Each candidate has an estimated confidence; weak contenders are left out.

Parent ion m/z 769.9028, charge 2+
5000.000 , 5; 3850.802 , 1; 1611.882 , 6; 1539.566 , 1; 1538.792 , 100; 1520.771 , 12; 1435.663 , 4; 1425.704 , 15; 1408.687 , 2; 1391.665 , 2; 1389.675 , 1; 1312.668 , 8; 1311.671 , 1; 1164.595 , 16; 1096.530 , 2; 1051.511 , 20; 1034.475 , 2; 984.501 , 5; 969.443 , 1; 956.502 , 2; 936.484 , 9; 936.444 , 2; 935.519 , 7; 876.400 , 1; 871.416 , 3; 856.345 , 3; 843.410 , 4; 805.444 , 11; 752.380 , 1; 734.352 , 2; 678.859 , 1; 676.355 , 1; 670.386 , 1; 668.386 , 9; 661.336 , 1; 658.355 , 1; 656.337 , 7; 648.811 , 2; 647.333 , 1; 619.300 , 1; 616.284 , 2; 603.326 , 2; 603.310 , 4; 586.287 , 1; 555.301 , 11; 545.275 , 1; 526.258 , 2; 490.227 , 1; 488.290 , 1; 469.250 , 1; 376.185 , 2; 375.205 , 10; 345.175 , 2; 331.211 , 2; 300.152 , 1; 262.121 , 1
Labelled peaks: 1538.792 precursor, 1051.511 y(9), 1164.595 y(10), 1425.704 y(12), 555.301 y(5), 805.444 y(7), 375.205 b(3), 936.484 y(8), 668.386 y(6), 656.337 y(11)²⁺, 984.501 b(8), 603.310 b(5), 871.416 b(7), 1408.687 y(12)-NH3, 1034.475 y(9)-NH3, 376.185 int FID, 734.352 b(6), 331.211 y(3), 956.502 a(8), 526.258 y(9)²⁺, 647.333 y(11)-H2O²⁺, 1311.671 y(11), 490.227 int NFID, 488.290 b(4), 262.121 int NF, 586.287 b(5)-NH3
Likeliest peptide: LNFIDMHLSHVGR (high, 99%)
Chemical formula: C68H107N21O18S
Monoisotopic mass: 1537.7824 Da
Error: +5.6 ppm
Intensity explained: 75%
Stretches of unproven order: S9-H10, V11-R13

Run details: This sample is of Adineta vaga origin. Conditions of this sample: material: whole animal soluble protein extract. Digested with trypsin. Acquisition was done on timsTOF Pro.